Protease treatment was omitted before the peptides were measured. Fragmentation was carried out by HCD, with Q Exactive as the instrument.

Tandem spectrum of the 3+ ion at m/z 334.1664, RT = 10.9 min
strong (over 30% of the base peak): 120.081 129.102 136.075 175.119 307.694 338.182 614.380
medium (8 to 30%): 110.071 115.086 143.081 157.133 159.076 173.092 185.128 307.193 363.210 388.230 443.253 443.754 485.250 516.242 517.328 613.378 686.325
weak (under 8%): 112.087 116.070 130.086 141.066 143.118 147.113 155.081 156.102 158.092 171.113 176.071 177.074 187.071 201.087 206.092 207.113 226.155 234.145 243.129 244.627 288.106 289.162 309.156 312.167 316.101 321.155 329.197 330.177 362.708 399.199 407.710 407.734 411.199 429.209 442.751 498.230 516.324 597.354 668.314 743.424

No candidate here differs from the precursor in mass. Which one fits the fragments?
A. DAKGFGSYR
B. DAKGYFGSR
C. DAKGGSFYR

C
The counts of b and y ions that match are 5 for A, 4 for B and 9 for C.

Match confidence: very strong, 99%
Fragment ions:
112.09 → imm(R-NH3)
120.08 → imm(F)
136.08 → imm(Y)
158.09 → y(1)-NH3
159.08 → a(2)
175.12 → y(1)
187.07 → b(2)
243.13 → y(3)^2+
321.16 → y(2)-NH3
330.18 → int(KGGS)
338.18 → y(2)
399.20 → y(7)-NH3^2+
407.71 → y(7)^2+
411.20 → b(5)-H2O
429.21 → b(5)
485.25 → y(3)
498.23 → b(6)-H2O
516.24 → b(6)
668.31 → y(6)-H2O
686.33 → y(6)